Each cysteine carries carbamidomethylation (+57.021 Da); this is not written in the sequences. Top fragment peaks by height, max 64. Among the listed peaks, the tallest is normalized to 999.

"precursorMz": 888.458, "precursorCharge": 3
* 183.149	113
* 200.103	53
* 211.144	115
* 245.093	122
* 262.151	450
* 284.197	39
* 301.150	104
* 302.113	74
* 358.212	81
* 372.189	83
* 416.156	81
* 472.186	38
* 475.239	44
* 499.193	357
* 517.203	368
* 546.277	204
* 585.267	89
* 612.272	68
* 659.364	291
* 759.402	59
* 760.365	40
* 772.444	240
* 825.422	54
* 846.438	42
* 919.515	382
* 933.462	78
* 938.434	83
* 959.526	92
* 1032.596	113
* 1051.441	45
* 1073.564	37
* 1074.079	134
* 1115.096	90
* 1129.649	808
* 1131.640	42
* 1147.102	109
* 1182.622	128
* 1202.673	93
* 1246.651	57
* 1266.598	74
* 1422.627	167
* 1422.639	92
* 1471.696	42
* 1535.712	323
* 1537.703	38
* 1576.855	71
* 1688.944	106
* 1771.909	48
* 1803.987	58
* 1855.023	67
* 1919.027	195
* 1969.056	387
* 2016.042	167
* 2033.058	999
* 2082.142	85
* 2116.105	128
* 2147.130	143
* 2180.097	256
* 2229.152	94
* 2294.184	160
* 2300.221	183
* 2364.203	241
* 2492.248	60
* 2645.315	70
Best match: TAQALM(ox)DFNREQLPLFIIANWR
Match confidence: probable, 90%
Modified residues: oxidation on M6; Elemental formula: C121H187N33O33S; Intensity explained: 24%; Cleavages seen: 9 of 21; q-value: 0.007; Measured neutral mass: 2662.352 Da
Annotation:
* 183.149	113 [unassigned]
* 200.103	53 [unassigned]
* 211.144	115 [unassigned]
* 245.093	122 [unassigned]
* 262.151	450 [unassigned]
* 284.197	39 [unassigned]
* 301.150	104 [b3]
* 302.113	74 [unassigned]
* 358.212	81 [int(PLF)]
* 372.189	83 [b4]
* 416.156	81 [unassigned]
* 472.186	38 [unassigned]
* 475.239	44 [y3]
* 499.193	357 [unassigned]
* 517.203	368 [unassigned]
* 546.277	204 [y4]
* 585.267	89 [unassigned]
* 612.272	68 [unassigned]
* 659.364	291 [y5]
* 759.402	59 [unassigned]
* 760.365	40 [unassigned]
* 772.444	240 [y6]
* 825.422	54 [unassigned]
* 846.438	42 [unassigned]
* 919.515	382 [y7]
* 933.462	78 [unassigned]
* 938.434	83 [unassigned]
* 959.526	92 [unassigned]
* 1032.596	113 [y8]
* 1051.441	45 [unassigned]
* 1073.564	37 [unassigned]
* 1074.079	134 [unassigned]
* 1115.096	90 [unassigned]
* 1129.649	808 [y9]
* 1131.640	42 [unassigned]
* 1147.102	109 [unassigned]
* 1182.622	128 [unassigned]
* 1202.673	93 [unassigned]
* 1246.651	57 [unassigned]
* 1266.598	74 [unassigned]
* 1422.627	167 [unassigned]
* 1422.639	92 [unassigned]
* 1471.696	42 [unassigned]
* 1535.712	323 [unassigned]
* 1537.703	38 [unassigned]
* 1576.855	71 [unassigned]
* 1688.944	106 [unassigned]
* 1771.909	48 [unassigned]
* 1803.987	58 [unassigned]
* 1855.023	67 [unassigned]
* 1919.027	195 [unassigned]
* 1969.056	387 [unassigned]
* 2016.042	167 [unassigned]
* 2033.058	999 [unassigned]
* 2082.142	85 [unassigned]
* 2116.105	128 [unassigned]
* 2147.130	143 [unassigned]
* 2180.097	256 [unassigned]
* 2229.152	94 [unassigned]
* 2294.184	160 [unassigned]
* 2300.221	183 [unassigned]
* 2364.203	241 [unassigned]
* 2492.248	60 [unassigned]
* 2645.315	70 [unassigned]

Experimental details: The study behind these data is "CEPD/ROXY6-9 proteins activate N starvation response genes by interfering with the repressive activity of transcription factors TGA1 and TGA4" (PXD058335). The origin of the sample is Arabidopsis thaliana. Sample conditions: strain: Col-0; material: root; treatment: biotin 150 µM, 1 h; extract: streptavidin pull-down of biotinylated proteins. Digest: trypsin. Recorded on Q Exactive HF. These are deconvoluted peaks, so an ion of higher charge, the precursor included, can appear at its 1+ m/z.